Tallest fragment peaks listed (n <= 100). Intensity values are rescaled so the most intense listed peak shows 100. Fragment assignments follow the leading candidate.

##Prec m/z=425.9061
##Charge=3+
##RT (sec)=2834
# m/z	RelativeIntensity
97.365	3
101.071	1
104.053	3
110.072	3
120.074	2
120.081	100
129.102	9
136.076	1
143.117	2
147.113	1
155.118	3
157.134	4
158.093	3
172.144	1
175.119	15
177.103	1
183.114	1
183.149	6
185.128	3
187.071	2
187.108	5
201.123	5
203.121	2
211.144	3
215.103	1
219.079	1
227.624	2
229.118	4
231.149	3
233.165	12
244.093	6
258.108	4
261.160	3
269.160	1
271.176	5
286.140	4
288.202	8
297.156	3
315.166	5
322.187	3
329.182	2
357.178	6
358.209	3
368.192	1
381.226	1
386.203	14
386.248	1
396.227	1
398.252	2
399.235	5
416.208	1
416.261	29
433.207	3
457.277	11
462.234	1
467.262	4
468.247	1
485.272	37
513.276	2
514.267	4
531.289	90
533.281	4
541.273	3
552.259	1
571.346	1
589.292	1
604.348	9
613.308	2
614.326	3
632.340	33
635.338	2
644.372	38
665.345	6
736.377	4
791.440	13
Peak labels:
y1: 175.12
y2: 288.20
y3: 416.26
y4: 531.29
y5: 644.37
y6: 791.44
y6 2+: 396.23
b3: 315.17
b4: 386.20
b5: 485.27
b6: 632.34
y1-NH3: 158.09
y2-NH3: 271.18
y3-H2O: 398.25
y3-NH3: 399.24
y4-H2O: 513.28
y4-NH3: 514.27
b2-NH3: 183.11
b3-H2O: 297.16
b4-H2O: 368.19
b5-H2O: 467.26
b5-NH3: 468.25
b6-H2O: 614.33
a2: 172.14
a4: 358.21
a5: 457.28
a6: 604.35
int AD: 187.07
int ID-CO: 201.12
int ID: 229.12
int FI-CO: 233.17
int DQ: 244.09
int ADA: 258.11
int FI: 261.16
int DAV: 286.14
int IDQ: 357.18
int DAVF: 433.21
Q immonium: 101.07
F immonium: 120.08
Candidate peptides:
- KADAVFIDQIR	0.99
Mods: none; Elemental formula: C57H94N16O17; Calculated monoisotopic mass: 1274.6983 Da; Intensity explained: 84%; From protein: GMP synthase [glutamine-hydrolyzing] (guaA, A1B8B9); Location: 420-430; Protein's organism: Paracoccus denitrificans; Precursor neutral mass: 1274.696 Da

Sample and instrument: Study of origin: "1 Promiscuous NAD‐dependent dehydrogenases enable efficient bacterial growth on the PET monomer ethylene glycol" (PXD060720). Material from Paracoccus denitrificans SD1 was analysed. The sample: material: cells. Digestion protease: trypsin. These are HCD spectra acquired on Orbitrap Exploris 480.